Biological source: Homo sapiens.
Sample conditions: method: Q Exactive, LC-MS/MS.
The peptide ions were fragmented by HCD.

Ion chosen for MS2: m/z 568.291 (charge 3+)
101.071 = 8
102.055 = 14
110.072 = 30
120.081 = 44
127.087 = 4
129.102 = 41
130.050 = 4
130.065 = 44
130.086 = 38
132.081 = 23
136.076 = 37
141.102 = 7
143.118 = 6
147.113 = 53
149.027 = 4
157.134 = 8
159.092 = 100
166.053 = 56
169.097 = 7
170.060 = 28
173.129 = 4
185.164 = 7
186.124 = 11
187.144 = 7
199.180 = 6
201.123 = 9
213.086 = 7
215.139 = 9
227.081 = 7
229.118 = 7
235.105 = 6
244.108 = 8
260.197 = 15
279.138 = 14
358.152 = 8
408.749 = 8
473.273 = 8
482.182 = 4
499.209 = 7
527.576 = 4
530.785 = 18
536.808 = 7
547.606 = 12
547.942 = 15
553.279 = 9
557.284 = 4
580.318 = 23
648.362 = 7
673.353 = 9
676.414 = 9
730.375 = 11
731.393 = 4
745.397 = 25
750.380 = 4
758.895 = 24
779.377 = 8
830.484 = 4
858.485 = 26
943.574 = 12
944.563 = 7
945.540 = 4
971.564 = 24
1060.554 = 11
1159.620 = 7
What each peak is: 147.113 (y1); 260.197 (y2); 187.144 (y3++); 408.749 (y7++); 945.540 (y8); 473.273 (y8++); 1060.554 (y9); 530.785 (y9++); 1159.620 (y10); 580.318 (y10++); 673.353 (y11++); 730.375 (y12++); 758.895 (y13++); 244.108 (b2); 358.152 (b3); 129.102 (y1-H2O); 130.086 (y1-NH3); 750.380 (y13-NH3++); 102.055 (Imm-E); 159.092 (Imm-W)
Best candidate: WGNWVDEERASLLK
Reliability: firm
Mods: none; Calculated monoisotopic mass: 1701.8475 Da; Explained intensity: 41%; Bond coverage: 10 of 13; Protein: Protein LYRIC (MTDH, Q86UE4); Stretches of unproven order: E8-S11